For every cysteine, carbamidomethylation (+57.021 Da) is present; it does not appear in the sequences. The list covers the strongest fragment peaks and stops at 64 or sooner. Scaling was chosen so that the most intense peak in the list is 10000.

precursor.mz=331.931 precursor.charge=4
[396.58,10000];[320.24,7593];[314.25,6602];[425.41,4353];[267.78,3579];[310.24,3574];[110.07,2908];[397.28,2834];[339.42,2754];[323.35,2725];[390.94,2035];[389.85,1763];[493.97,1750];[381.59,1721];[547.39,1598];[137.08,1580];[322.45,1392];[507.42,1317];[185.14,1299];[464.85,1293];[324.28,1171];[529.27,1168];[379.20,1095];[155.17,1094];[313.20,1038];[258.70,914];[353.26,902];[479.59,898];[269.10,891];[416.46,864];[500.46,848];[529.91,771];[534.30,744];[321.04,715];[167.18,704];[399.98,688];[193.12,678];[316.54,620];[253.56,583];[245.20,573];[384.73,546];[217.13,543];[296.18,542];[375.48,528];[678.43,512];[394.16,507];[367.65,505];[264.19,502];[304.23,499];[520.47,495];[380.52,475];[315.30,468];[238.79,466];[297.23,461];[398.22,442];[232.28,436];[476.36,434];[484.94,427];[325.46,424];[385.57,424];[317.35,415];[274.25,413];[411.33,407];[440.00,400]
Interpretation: HSTAHLMAHAIK(+8) - confident
Mods: a heavy SILAC label on K12
Molecular formula: C51[13C]6H93N17[15N]2O15S
Calculated monoisotopic mass: 1323.6961 Da
Cleavages seen: 8 of 11
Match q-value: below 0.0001
Source protein: Threonine--tRNA ligase (thrS, A6QHL6)
Residues: 75-86
Residues the ladder does not order: H1-T3, A10-I11
Ions assigned:
  396.58 y7^2+
  425.41 b8^2+
  267.78 b5^2+
  310.24 y8^3+
  110.07 immonium H
  397.28 b4
  339.42 y3
  389.85 b7^2+
  493.97 b9^2+
  547.39 y5
  137.08 y1-H2O
  464.85 y8^2+
  529.27 b10^2+ or y5-H2O
  379.20 b4-H2O
  155.17 y1
  416.46 b8-H2O^2+
  500.46 y9^2+
  534.30 b5
  678.43 y6
  398.22 b4 iso1
  476.36 y4

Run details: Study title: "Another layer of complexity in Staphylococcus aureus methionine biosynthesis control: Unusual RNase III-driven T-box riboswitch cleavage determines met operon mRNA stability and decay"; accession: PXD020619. Origin (species): Staphylococcus aureus subsp. aureus str. Newman. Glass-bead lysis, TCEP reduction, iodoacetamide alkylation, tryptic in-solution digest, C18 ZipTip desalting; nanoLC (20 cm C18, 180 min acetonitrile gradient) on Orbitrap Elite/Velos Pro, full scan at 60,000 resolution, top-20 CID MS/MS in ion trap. Protein cleavage by trypsin. The technique used to fragment the peptides was CID. Fragment m/z values are accurate only to about 0.5.